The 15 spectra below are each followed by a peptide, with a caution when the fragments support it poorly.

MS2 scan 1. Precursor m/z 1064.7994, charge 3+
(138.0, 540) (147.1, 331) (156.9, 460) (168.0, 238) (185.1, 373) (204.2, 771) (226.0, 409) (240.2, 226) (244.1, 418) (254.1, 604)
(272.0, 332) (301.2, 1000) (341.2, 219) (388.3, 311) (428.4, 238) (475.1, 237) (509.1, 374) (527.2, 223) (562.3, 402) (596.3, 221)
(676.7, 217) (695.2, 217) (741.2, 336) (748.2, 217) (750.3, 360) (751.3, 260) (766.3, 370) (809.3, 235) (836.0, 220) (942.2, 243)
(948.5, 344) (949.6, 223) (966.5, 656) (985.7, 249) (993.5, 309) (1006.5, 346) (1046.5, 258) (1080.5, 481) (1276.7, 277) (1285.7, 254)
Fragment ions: none
Interpretation: no confident match

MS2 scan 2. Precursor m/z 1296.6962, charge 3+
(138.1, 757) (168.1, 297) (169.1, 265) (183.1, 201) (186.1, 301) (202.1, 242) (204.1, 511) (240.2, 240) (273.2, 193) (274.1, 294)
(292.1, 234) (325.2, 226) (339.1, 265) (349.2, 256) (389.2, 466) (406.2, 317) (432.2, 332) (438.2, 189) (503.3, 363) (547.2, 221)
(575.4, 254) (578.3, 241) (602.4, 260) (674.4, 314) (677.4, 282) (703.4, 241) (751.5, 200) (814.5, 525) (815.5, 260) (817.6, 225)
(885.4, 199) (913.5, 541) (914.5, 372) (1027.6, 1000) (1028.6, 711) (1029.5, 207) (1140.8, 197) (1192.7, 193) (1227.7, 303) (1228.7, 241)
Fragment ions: none
Interpretation: unknown

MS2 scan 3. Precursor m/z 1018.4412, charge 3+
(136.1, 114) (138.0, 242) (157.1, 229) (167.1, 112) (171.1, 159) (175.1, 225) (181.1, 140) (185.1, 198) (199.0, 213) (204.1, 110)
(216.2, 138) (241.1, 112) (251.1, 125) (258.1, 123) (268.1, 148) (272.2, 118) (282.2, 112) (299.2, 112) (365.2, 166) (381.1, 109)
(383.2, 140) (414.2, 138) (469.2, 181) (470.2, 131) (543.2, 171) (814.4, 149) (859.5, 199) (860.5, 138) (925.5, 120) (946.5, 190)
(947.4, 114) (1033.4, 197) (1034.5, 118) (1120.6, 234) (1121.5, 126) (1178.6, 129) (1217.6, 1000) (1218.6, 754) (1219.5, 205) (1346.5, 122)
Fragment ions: none
Interpretation: no confident match

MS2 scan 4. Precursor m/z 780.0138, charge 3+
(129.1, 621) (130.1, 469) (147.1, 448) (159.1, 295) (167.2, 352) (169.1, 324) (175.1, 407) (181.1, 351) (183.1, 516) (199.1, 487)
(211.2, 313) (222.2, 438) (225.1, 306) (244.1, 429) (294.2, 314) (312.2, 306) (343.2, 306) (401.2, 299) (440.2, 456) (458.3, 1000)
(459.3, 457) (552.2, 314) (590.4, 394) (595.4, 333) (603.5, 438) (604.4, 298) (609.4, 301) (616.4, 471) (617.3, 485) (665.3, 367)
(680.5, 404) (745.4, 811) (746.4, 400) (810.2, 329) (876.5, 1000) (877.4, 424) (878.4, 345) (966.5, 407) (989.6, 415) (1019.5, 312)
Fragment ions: y1 = 147.1; y4 = 458.3; y6 = 616.4; y7 = 745.4; y8 = 876.5; y9 = 989.6; b3 = 343.2; y1-H2O = 129.1; y7 isotope = 746.4; y8 isotope = 877.4
Interpretation: LNDSDHQSSTS[Phospho]PLMEGTPTIK
ID confidence: 55%
Not ruled out: LNDSDHQSST[Phospho]SPLMEGTPTIK, probability 15%; LNDSDHQSS[Phospho]TSPLMEGTPTIK, probability 10%; LNDSDHQS[Phospho]STSPLMEGTPTIK, probability 5%
Protein match: Vam6/Vps39-like protein (Vps39, Q8R5L3)

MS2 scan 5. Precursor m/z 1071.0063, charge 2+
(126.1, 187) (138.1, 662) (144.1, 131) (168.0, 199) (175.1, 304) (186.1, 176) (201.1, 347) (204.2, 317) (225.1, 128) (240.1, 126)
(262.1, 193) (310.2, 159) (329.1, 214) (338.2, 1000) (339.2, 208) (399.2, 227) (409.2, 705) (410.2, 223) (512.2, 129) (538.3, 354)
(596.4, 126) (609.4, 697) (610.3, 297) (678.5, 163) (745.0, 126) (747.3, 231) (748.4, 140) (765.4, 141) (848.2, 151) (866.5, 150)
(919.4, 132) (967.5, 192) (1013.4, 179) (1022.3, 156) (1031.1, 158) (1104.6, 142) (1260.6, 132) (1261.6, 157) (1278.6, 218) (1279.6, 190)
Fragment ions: y1 = 175.1; y2 = 262.1; y3 = 399.2; y4 = 512.2; y5 = 609.4; b2 = 225.1; b3 = 338.2; b4 = 409.2; b5 = 538.3; b7 = 765.4; y6-H3PO4 = 678.5; y8-H3PO4 = 866.5; y9-H3PO4 = 967.5; y10-H3PO4 = 1104.6; y11-H3PO4++ = 596.4; b7-H2O = 747.3; b12-H2O = 1260.6; b12-NH3 = 1261.6; a3 = 310.2; b12 or y12-H3PO4 = 1278.6; precursor-H3PO4++ = 1022.3; b4 isotope = 410.2; y5 isotope = 610.3
Interpretation: [Gln->pyro-Glu]-QLLAEQVSSHTTSS[Phospho]PLHSR
ID confidence: 70%
Not ruled out: [Gln->pyro-Glu]-QLLAEQVSSHTT[Phospho]SSPLHSR, probability 10%; [Gln->pyro-Glu]-QLLAEQVSSHT[Phospho]TSSPLHSR, probability 5%; [Gln->pyro-Glu]-QLLAEQVSS[Phospho]HTTSSPLHSR, probability 5%
Protein match: Syntaxin-16 (Stx16, Q8BVI5)

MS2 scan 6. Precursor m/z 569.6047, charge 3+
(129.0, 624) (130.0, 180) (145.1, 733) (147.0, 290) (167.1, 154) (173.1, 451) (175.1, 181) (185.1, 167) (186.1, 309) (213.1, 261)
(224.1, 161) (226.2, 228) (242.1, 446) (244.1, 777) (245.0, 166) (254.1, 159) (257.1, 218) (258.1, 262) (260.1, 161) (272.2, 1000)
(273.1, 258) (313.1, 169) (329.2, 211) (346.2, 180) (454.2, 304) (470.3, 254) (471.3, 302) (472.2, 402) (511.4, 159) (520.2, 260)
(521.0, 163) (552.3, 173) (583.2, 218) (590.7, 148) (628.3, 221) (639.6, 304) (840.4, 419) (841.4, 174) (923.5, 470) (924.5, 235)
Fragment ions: y1 = 147.0; y2 = 244.1; y4 = 470.3; y6 = 628.3; y8 = 840.4; y9++ = 511.4; y12++ = 639.6; b2 = 173.1; b3 = 260.1; y1-H2O = 129.0; y2-H2O = 226.2; y9-H3PO4 = 923.5; b3-H2O = 242.1; b4-H2O = 313.1; a2 = 145.1; y8 isotope = 841.4; y9-H3PO4 isotope = 924.5
Interpretation: TASAVAGKT[Phospho]PDASPEPK
ID confidence: 95%
Protein match: 26S proteasome non-ATPase regulatory subunit 1 (Psmd1, Q3TXS7)

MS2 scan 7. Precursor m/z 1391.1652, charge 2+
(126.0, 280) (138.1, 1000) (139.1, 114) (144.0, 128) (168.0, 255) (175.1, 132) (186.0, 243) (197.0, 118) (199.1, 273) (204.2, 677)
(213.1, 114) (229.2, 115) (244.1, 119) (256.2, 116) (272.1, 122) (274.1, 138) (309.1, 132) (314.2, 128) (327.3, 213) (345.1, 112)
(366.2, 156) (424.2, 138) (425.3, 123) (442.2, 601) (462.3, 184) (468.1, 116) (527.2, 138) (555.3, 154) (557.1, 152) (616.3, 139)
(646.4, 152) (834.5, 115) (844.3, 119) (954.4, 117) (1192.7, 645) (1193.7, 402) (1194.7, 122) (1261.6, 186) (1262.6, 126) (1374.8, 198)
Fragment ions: none
Interpretation: none found

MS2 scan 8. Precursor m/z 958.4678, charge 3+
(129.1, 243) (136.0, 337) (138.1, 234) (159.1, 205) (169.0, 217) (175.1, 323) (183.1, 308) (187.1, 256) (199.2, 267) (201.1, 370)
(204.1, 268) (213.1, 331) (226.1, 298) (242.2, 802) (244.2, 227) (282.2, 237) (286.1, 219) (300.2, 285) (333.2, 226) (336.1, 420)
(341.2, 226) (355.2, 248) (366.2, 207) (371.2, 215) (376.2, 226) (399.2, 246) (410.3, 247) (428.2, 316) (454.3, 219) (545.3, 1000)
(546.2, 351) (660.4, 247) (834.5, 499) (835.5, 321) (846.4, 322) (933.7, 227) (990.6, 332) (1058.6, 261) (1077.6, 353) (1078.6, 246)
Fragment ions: none
Interpretation: none found

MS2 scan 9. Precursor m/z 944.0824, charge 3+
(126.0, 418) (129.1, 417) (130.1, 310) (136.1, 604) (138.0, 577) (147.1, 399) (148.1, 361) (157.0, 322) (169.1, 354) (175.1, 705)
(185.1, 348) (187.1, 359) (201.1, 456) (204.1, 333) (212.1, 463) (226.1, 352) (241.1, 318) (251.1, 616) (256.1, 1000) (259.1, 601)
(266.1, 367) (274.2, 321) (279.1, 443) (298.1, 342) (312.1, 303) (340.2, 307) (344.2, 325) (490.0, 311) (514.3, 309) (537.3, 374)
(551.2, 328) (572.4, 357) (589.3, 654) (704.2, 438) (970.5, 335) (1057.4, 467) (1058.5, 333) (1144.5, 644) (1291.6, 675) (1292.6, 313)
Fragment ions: none
Interpretation: unidentified

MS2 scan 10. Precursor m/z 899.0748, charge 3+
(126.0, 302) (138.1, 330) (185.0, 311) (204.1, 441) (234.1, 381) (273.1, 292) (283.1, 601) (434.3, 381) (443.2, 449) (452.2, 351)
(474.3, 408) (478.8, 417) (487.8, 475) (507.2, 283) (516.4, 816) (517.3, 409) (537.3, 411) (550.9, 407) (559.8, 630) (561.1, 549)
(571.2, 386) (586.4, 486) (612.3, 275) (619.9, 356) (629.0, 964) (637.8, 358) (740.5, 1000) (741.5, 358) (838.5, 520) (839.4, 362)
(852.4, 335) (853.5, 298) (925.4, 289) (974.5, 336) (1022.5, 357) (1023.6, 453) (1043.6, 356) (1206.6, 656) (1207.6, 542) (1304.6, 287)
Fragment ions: y2 = 234.1; y8 = 838.5; y10 = 1023.6; y13 = 1304.6; b5 = 474.3; b9+++ = 273.1; b10++ = 452.2; b11 = 974.5; b11++ = 487.8; b12++ = 516.4; b13++ = 559.8; y6-H3PO4 = 586.4; y10-H3PO4 = 925.4; y11-H3PO4 = 1022.5; b12-H2O++ = 507.2; b6 or y11++ = 561.1; y8-H3PO4 or y16-H3PO4++ = 740.5; y8 isotope = 839.4
Interpretation: GAHAHSGPTSAGSSSVPSPGQPGS[Phospho]PSVSK
ID confidence: 95%
Protein match: Protein piccolo (Pclo, Q9QYX7)

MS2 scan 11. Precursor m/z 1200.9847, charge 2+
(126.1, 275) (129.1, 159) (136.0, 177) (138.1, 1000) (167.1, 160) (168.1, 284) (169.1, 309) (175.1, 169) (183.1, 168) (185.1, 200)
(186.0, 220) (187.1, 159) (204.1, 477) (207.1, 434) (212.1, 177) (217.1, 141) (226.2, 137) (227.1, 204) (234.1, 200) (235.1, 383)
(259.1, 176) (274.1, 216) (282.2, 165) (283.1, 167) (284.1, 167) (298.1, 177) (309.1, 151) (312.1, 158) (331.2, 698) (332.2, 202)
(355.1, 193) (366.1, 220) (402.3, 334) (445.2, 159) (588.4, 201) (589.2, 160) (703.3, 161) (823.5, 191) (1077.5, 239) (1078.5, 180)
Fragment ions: none
Interpretation: unidentified

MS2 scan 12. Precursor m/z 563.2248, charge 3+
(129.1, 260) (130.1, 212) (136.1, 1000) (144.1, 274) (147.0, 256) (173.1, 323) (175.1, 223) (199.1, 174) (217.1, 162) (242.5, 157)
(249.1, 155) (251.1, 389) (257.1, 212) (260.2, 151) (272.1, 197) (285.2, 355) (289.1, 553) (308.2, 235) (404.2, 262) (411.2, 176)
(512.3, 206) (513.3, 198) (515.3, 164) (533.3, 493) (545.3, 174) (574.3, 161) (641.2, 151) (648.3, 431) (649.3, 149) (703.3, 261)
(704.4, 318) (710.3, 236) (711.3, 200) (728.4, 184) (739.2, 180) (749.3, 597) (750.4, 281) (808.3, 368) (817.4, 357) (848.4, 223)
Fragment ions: y1 = 175.1; y3 = 289.1; y4 = 404.2; y5 = 533.3; y6 = 648.3; y7 = 749.3; b2 = 285.2; b6 = 739.2; y3-NH3 = 272.1; y5-H2O = 515.3; b4-H3PO4 = 411.2; b6-H3PO4 = 641.2; b7-H2O = 808.3; a2 = 257.1; y6 isotope = 649.3; y7 isotope = 750.4
Interpretation: HFGS[Phospho]TESITDEDGGR
ID confidence: 70%
Not ruled out: HFGST[Phospho]ESITDEDGGR, probability 25%; HFGSTES[Phospho]ITDEDGGR, probability 5%
Protein match: Microtubule-associated serine/threonine-protein kinase 1 (Mast1, Q9R1L5)

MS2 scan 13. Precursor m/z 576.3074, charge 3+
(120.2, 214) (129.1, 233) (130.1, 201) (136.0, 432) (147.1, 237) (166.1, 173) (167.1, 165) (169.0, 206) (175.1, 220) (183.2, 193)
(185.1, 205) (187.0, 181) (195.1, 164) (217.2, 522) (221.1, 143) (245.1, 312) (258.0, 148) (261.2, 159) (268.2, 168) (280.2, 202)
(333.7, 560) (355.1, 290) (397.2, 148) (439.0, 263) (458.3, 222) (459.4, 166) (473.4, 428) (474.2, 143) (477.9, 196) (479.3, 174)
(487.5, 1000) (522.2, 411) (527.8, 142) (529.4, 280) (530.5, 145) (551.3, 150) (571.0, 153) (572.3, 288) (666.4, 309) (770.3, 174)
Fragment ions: y1 = 175.1; y4 = 458.3; y5 = 529.4; y6 = 666.4; y6++ = 333.7; y8++ = 439.0; y10++ = 571.0; b2 = 129.1; y9-H3PO4++ = 473.4; y11-H3PO4++ = 572.3
Interpretation: AGPFLTPS[Phospho]PLHAVALR
ID confidence: 90%
Not ruled out: AGPFLT[Phospho]PSPLHAVALR, probability 10%
Protein match: Dapper homolog 3 (Dact3, Q0PHV7)

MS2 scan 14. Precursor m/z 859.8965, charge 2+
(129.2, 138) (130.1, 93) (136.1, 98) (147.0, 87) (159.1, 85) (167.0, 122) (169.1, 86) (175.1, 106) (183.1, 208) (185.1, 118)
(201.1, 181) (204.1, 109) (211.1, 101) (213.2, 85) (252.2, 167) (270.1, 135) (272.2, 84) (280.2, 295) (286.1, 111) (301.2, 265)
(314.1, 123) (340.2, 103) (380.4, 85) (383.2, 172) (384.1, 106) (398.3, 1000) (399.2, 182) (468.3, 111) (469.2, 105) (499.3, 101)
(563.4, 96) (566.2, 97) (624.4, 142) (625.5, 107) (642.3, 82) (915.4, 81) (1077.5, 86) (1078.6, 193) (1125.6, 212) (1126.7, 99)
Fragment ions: y1 = 147.0; y2 = 204.1; y3 = 301.2; y4 = 398.3; y5 = 499.3; y11 = 1125.6; y11++ = 563.4; b3 = 384.1; y1-H2O = 129.2; b3-H3PO4 = 286.1; b4-H3PO4 = 383.2; a5 = 566.2; y9 or b8-H2O = 915.4; y4 isotope = 399.2; y11 isotope = 1126.7
Interpretation: TDS[Phospho]PLPLEEASTPPGK
ID confidence: 90%
Not ruled out: T[Phospho]DSPLPLEEASTPPGK, probability 10%
Protein match: Transmembrane protein 115 (Tmem115, Q9WUH1)

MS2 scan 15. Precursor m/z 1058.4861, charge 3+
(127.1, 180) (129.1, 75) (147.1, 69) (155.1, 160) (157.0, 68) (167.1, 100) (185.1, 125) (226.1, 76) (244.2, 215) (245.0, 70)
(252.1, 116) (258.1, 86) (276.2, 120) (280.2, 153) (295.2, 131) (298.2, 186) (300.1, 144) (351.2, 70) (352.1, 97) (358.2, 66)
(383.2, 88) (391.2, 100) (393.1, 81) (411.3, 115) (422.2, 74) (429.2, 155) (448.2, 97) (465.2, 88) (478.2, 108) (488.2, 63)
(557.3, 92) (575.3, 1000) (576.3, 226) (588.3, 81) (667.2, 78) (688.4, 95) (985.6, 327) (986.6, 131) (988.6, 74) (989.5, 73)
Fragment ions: none
Interpretation: unassigned

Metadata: The biological material was derived from Mus musculus. Instrument for these spectra: Orbitrap Fusion Lumos. Expect fragment mass errors of up to 0.5 m/z.